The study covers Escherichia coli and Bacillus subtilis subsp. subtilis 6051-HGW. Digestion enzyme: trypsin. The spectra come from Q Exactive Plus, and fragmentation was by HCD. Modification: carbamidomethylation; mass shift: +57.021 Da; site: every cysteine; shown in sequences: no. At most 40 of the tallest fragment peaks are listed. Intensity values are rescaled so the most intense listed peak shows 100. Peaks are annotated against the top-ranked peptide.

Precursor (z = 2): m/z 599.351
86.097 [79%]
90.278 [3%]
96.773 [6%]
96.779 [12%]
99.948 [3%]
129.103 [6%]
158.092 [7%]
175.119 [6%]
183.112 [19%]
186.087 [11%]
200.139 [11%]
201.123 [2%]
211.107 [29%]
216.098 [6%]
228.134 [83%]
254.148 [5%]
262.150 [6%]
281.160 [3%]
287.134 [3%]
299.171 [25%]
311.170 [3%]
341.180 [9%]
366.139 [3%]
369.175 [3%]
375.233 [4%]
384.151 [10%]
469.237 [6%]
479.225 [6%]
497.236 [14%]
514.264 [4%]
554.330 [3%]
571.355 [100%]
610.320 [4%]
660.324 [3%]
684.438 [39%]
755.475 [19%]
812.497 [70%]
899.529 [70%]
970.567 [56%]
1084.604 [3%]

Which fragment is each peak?
y1 +R (175.119), y2 +S (262.150), y3 +L (375.233), y5 +PV (571.355), y6 +L (684.438), y7 +A (755.475), y8 +G (812.497), y9 +S (899.529), y10 +A (970.567), y11 +N (1084.604), b2 +LN (228.134), b3 +A (299.171), b6 +SGA (514.264), y1-NH3 (158.092), y5-NH3 (554.330), b2-NH3 (211.107), b3-H2O (281.160), b4-NH3 (369.175), b6-NH3 (497.236), b7-NH3 (610.320), a2 (200.139), internal LS-H2O (183.112), internal NA (186.087), internal LS (201.123), internal ASG (216.098), internal ASGA (287.134), imm L/I (86.097)

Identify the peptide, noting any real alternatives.
  LNASGALPVLSR [near certain]